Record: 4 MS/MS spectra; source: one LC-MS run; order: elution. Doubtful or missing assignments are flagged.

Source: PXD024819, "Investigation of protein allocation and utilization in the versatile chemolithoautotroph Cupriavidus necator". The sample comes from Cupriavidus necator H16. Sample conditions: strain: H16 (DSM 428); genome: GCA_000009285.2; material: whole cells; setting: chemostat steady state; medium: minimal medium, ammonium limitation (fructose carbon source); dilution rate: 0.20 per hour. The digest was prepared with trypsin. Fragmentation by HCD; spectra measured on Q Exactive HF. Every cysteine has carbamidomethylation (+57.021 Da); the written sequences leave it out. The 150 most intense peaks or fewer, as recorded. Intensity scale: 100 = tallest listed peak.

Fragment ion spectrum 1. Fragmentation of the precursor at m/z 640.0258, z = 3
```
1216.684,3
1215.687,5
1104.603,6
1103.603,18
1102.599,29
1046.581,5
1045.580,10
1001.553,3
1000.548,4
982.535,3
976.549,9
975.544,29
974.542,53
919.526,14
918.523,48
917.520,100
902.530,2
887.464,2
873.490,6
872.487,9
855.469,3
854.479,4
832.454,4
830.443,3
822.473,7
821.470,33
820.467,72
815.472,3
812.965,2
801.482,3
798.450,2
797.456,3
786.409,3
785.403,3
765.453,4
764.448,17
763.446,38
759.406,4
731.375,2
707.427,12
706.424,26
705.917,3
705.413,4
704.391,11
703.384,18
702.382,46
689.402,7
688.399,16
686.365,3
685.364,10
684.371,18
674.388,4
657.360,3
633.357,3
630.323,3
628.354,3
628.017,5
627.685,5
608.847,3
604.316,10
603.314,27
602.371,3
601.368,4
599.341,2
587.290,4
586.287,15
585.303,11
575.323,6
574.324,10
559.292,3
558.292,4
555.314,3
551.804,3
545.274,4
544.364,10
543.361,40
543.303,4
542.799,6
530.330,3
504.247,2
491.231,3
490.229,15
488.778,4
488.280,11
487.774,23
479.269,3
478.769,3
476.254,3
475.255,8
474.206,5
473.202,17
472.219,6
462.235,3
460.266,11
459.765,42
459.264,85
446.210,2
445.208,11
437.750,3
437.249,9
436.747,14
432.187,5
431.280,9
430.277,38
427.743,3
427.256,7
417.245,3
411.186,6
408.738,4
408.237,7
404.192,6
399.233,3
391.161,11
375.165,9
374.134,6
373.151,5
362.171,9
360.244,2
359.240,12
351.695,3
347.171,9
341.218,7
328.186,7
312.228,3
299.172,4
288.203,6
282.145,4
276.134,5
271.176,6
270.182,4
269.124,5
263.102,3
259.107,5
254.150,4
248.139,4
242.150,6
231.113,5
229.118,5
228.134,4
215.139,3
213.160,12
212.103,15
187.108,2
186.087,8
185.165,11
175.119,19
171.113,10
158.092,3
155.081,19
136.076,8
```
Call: QFDVLVIGAGPGGYIAAIR picked at isotope +1
Confidence: confident, 99%
Next best: n/a
Share of listed intensity explained: 83%
Backbone bonds with an ion: 17 of 18
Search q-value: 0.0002
Observed mass: 1917.056 Da (M+1 peak)
Marked peaks:
ion	m/z
y_9	917.520
y_9++	459.264
y_8	820.467
y_10	974.542
y_9 isotope	918.523
b_6	702.382
y_9++ isotope	459.765
y_5	543.361
y_7	763.446
y_4	430.277
y_8 isotope	821.470
y_10 isotope	975.544
y_12	1102.599
b_5	603.314
y_6	706.424
y_10++	487.774
GP internal	155.081
y_1	175.119
b_6 isotope	703.384
y_12 isotope	1103.603
b_6-H2O	684.371
y_7 isotope	764.448
b_4-NH3	473.202
b_4	490.229
GPG internal	212.103
b_5-NH3	586.287
y_9 2nd isotope	919.526
y_3	359.240
VL internal	213.160
y_6 isotope	707.427
y_9++ 2nd isotope	460.266
y_10++ isotope	488.280
b_5-H2O	585.303
b_3	391.161
VL-CO internal	185.165
b_6 2nd isotope	704.391
y_5 isotope	544.364
IG internal	171.113
b_5 isotope	604.316
y_11	1045.580
PGGY internal	375.165
y_4 isotope	431.280
FDV internal	362.171
b_8	872.487
y_10 2nd isotope	976.549
FDVL internal	475.255
immonium Y	136.076
GAG internal	186.087
y_8 2nd isotope	822.473
DVLV internal	427.256
DVL internal	328.186
VIGA internal	341.218
y_12 2nd isotope	1104.603
b_3-NH3	374.134
b_4-H2O	472.219
y_2	288.203
IGA internal	242.150
a_5	575.323
y_2-NH3	271.176
b_8 isotope	873.490
GPGG internal	269.124
b_3-H2O	373.151
b_2-NH3	259.107
y_13	1215.687
b_2	276.134
y_11 isotope	1046.581
b_4-NH3 isotope	474.206
y_7 2nd isotope	765.453
a_2	248.139
IGAG internal	299.172
b_5-NH3 isotope	587.290
a_6	674.388
b_8-H2O	854.479
VIG internal	270.182
b_10	1000.548
y_10++ 2nd isotope	488.778
b_4 isotope	491.231
b_7-H2O	797.456
b_7	815.472
a_4	462.235
y_1-NH3	158.092
y_13 isotope	1216.684
b_10 isotope	1001.553
b_10-H2O	982.535
VLV internal	312.228
b_8-NH3	855.469
FD internal	263.102
FDVL internal isotope	476.254
y_12++	551.804
y_3 isotope	360.244

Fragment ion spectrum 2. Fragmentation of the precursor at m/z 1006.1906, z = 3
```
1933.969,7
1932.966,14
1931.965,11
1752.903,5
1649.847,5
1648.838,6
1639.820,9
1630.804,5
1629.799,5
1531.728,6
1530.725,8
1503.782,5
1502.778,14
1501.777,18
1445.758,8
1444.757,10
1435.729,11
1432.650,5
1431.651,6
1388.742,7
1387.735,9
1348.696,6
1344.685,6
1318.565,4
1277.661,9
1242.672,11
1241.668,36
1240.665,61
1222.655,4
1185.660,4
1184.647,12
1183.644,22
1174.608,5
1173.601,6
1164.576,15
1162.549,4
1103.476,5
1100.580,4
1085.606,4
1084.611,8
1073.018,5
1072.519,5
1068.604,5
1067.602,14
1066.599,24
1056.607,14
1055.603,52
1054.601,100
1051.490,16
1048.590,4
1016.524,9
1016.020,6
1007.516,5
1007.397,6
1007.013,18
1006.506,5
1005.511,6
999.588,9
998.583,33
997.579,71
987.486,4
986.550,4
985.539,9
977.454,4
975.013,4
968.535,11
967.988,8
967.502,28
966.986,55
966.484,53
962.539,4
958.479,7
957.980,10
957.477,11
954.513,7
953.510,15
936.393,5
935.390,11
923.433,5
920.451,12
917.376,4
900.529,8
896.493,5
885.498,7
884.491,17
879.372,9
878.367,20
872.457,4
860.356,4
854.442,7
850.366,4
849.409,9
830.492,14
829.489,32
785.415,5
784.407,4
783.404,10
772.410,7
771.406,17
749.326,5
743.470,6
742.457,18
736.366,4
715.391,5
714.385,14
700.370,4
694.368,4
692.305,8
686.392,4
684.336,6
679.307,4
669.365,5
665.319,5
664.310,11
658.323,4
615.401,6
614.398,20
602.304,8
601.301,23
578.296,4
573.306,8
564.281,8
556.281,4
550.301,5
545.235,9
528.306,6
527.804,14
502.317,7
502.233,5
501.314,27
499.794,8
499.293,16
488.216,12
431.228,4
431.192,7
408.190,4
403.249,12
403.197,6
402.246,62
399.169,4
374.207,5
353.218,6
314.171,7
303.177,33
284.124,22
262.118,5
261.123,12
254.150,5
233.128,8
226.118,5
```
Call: LAEMGVLGLTVPADFGGFGEGPASQLVVQR picked at isotope +1
Confidence: confident, 99%
Next best: n/a
Share of listed intensity explained: 70%
Backbone bonds with an ion: 23 of 29
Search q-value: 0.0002
Observed mass: 3015.550 Da (M+1 peak)
Marked peaks:
ion	m/z
y_10	1054.601
y_9	997.579
y_3	402.246
y_12	1240.665
y_19++ isotope	966.986
y_19++	966.484
y_10 isotope	1055.603
y_12 isotope	1241.668
y_2	303.177
y_9 isotope	998.583
y_7	829.489
y_4	501.314
b_11-H2O	1066.599
b_6	601.301
y_11	1183.644
PAD internal	284.124
y_5	614.398
y_6	742.457
y_15	1501.777
b_9	884.491
b_8	771.406
y_9++	499.293
b_7	714.385
y_7 isotope	830.492
y_10++	527.804
y_15 isotope	1502.778
b_11-H2O isotope	1067.602
a_11	1056.607
y_19 isotope	1932.966
y_3 isotope	403.249
PADFG internal	488.216
y_11 isotope	1184.647
y_12 2nd isotope	1242.672
y_19	1931.965
y_19-H2O++	957.477
y_14	1444.757
y_19-H2O++ isotope	957.980
b_10	985.539
y_13	1387.735
y_26-NH3++	1277.661
PADFGG internal	545.235
y_9 2nd isotope	999.588
y_20++ isotope	1016.524
y_9++ isotope	499.794
y_8	900.529
y_14 isotope	1445.758
a_6	573.306
b_6 isotope	602.304
b_11	1084.611
b_9 isotope	885.498
PADF internal	431.192
b_8 isotope	772.410
b_3	314.171
y_13 isotope	1388.742
y_19-H2O++ 2nd isotope	958.479
y_4 isotope	502.317
y_19 2nd isotope	1933.969
y_20++	1016.020
y_10++ isotope	528.306
y_5 isotope	615.401
y_16	1648.838
b_7 isotope	715.391
y_15 2nd isotope	1503.782
GPA internal	226.118
FGG internal	262.118
y_16 isotope	1649.847
b_5	502.233
b_11-H2O 2nd isotope	1068.604
y_13++	694.368
b_11 isotope	1085.606
a_7	686.392
y_11 2nd isotope	1185.660
b_10 isotope	986.550
y_12-H2O	1222.655

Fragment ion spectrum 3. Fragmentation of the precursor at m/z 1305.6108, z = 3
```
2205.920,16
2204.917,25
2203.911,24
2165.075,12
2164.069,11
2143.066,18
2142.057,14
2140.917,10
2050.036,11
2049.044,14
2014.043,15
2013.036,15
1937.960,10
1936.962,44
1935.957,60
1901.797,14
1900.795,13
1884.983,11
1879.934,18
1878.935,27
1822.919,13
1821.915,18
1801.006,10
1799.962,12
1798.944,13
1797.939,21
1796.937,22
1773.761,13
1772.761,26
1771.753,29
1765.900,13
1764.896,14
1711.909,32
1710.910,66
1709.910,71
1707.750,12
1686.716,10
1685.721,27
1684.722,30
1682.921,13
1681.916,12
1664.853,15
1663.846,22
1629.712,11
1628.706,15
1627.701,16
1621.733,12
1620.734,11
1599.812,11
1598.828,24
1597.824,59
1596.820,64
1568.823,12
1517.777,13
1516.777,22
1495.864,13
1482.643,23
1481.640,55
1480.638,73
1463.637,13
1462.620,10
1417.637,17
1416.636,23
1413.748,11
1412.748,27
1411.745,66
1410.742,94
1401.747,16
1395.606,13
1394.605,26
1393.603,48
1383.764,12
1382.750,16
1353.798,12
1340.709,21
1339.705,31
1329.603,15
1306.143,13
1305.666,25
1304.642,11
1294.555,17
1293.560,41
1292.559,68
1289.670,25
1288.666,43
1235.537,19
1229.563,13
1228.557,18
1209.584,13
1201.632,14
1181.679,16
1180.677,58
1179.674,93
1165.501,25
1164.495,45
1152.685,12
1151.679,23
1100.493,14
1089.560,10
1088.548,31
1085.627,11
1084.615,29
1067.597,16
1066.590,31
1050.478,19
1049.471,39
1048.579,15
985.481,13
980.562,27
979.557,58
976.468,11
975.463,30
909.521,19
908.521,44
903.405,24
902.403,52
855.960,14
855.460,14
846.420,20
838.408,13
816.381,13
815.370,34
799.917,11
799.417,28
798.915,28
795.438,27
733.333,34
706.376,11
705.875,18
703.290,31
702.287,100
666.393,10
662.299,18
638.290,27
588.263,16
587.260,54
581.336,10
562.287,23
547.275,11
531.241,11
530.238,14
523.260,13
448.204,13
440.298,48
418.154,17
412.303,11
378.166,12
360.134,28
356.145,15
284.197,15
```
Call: RLGLPEEIASICAWLSSEESGFSTGADFSLN(deam)GGLHM(ox)G picked at isotope +2
Confidence: probable, 90%
Next best: n/a
Share of listed intensity explained: 75%
Backbone bonds with an ion: 28 of 36
Observed mass: 3913.811 Da (M+2 peak)
Marked peaks:
ion	m/z
y_7	702.287
b_13	1410.742
b_11	1179.674
y_15	1480.638
b_15	1709.910
y_13	1292.559
b_13 isotope	1411.745
b_15 isotope	1710.910
b_14	1596.820
b_14 isotope	1597.824
b_11 isotope	1180.677
b_9	979.557
y_15 isotope	1481.640
y_6	587.260
y_9	902.403
b_4	440.298
y_14	1393.603
y_11	1164.495
b_8	908.521
y_13 isotope	1293.560
y_10	1049.471
y_8	815.370
b_15 2nd isotope	1711.909
b_12	1339.705
y_7 isotope	703.290
b_10	1066.590
y_17	1684.722
y_18	1771.753
y_3	360.134
b_14++	798.915
b_14++ isotope	799.417
b_9 isotope	980.562
y_17 isotope	1685.721
b_13 2nd isotope	1412.748
b_7	795.438
y_7-CH4SO	638.290
y_18 isotope	1772.761
y_14 isotope	1394.605
y_22 isotope	2204.917
y_11 isotope	1165.501
y_22	2203.911
y_9 isotope	903.405
b_14 2nd isotope	1598.828
y_15-CH4SO	1416.636
a_11	1151.679
y_15 2nd isotope	1482.643
b_16	1796.937
b_12 isotope	1340.709
b_16 isotope	1797.939
y_10 isotope	1050.478
y_12	1235.537
b_8 isotope	909.521
b_19 isotope	2143.066
b_13++	705.875
y_13-CH4SO	1228.557
y_13 2nd isotope	1294.555
y_15-CH4SO isotope	1417.637
CAW internal	418.154
y_16	1627.701
y_6 isotope	588.263
b_10 isotope	1067.597
b_11 2nd isotope	1181.679
a_13	1382.750
y_22 2nd isotope	2205.920
y_14-CH4SO	1329.603
LGL internal	284.197
b_10-H2O	1048.579
y_16 isotope	1628.706
PEE internal	356.145
y_5	530.238
y_19 isotope	1901.797
b_15++	855.460
b_15++ isotope	855.960
b_19	2142.057
b_16 2nd isotope	1798.944
y_10-CH4SO	985.481
y_14 2nd isotope	1395.606
y_18 2nd isotope	1773.761
y_9-CH4SO	838.408
y_19	1900.795
y_13-CH4SO isotope	1229.563
y_6-CH4SO	523.260
a_15 isotope	1682.921
a_11 isotope	1152.685
a_15	1681.916
y_17-CH4SO isotope	1621.733
b_16 3rd isotope	1799.962
a_14	1568.823
a_13 isotope	1383.764
y_17-CH4SO	1620.734
y_16 2nd isotope	1629.712
b_14++ 2nd isotope	799.917
a_4	412.303
b_13 3rd isotope	1413.748
b_13++ isotope	706.376
ICAW internal	531.241
y_17 2nd isotope	1686.716
b_11-H2O++	581.336
b_6	666.393
y_15-H2O	1462.620

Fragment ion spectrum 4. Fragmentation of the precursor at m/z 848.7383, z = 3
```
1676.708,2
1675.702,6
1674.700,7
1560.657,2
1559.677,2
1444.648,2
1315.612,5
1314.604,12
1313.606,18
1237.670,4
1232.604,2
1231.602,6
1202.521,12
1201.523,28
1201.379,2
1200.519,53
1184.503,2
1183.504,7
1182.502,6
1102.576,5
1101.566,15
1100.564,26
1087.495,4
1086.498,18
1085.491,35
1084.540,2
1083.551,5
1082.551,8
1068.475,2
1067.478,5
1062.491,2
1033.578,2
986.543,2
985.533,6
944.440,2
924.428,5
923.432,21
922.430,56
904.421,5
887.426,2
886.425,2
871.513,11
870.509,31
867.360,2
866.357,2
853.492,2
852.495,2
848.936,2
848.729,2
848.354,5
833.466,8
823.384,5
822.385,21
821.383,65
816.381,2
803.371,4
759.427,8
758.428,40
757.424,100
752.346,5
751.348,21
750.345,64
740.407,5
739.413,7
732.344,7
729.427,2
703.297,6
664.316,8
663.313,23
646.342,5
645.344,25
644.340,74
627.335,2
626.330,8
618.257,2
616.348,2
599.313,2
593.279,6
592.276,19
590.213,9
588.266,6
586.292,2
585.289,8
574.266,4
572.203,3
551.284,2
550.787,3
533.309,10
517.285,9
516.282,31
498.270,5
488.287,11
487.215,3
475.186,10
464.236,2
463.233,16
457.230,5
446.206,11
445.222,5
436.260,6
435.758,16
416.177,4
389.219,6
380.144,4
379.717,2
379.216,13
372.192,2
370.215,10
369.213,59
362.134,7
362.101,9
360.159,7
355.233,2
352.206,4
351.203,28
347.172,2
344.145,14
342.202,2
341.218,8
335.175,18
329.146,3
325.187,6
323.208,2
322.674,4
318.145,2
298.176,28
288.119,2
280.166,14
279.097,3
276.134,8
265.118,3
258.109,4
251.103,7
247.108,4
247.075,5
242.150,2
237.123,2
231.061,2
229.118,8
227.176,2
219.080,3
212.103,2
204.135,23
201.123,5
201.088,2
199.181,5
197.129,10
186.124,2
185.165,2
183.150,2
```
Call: (+26)-IGTAFQLIDDMLDYTASAEQMGK
Confidence: likely, 80%
Next best: n/a
Observed mass: 2543.193 Da
Marked peaks:
ion	m/z
b_7	757.424
b_6	644.340
y_8	821.383
y_7	750.345
b_4	369.213
y_9	922.430
y_11	1200.519
b_7 isotope	758.428
y_10	1085.491
b_8	870.509
b_5	516.282
y_11 isotope	1201.523
b_4-H2O	351.203
b_3	298.176
b_10	1100.564
b_6 isotope	645.344
y_6	663.313
y_2	204.135
y_9 isotope	923.432
y_7 isotope	751.348
y_8 isotope	822.385
y_5	592.276
y_3	335.175
y_12	1313.606
y_10 isotope	1086.498
y_4	463.233
b_10 isotope	1101.566
b_3-H2O	280.166
IDD internal	344.145
y_12 isotope	1314.604
y_11 2nd isotope	1202.521
a_5	488.287
b_8 isotope	871.513
y_4-NH3	446.206
b_2	197.129
IDDM internal	475.186
b_4 isotope	370.215
b_5 isotope	517.285
DDM internal	362.101
ID internal	229.118
b_10-H2O	1082.551
a_4	341.218
FQ internal	276.134
b_6-H2O	626.330
y_6 isotope	664.316
b_7 2nd isotope	759.427
DML internal	360.159
DYT-H2O internal	362.134
b_7-H2O	739.413
y_11-NH3	1183.504
DY-CO internal	251.103
y_15	1674.700
y_11-H2O	1182.502
b_9	985.533
b_11	1231.602
y_15 isotope	1675.702
FQL internal	389.219
y_5 isotope	593.279
y_8 2nd isotope	823.384
y_12 2nd isotope	1315.612
LIDD internal	457.230
y_9-H2O	904.421
b_10 2nd isotope	1102.576
DM internal	247.075
LI-CO internal	199.181
b_5-H2O	498.270
b_10-H2O isotope	1083.551
b_6 2nd isotope	646.342
y_4-H2O	445.222
y_10-H2O	1067.478
ID-CO internal	201.123
y_7 2nd isotope	752.346
y_9 2nd isotope	924.428
EQ internal	258.109
SAEQ internal	416.177
DYT internal	380.144
YT-H2O internal	247.108
b_4-H2O isotope	352.206
y_10 2nd isotope	1087.495
y_8-H2O	803.371
y_5-H2O	574.266
DY internal	279.097
DM-CO internal	219.080
AEQ internal	329.146
YT internal	265.118
QL internal	242.150
b_6-H2O isotope	627.335
y_10-H2O isotope	1068.475
y_4 isotope	464.236
LID internal	342.202
y_3-NH3	318.145
AE internal	201.088
LI internal	227.176
DD internal	231.061
AFQ internal	347.172
b_11 isotope	1232.604
a_7	729.427
y_15 2nd isotope	1676.708
b_8-H2O	852.495
YT-CO internal	237.123
y_14	1559.677
b_8-H2O isotope	853.492
y_13	1444.648
y_11-NH3 isotope	1184.503
SAE internal	288.119
a_6	616.348
QLI internal	355.233
y_2-H2O	186.124
b_9 isotope	986.543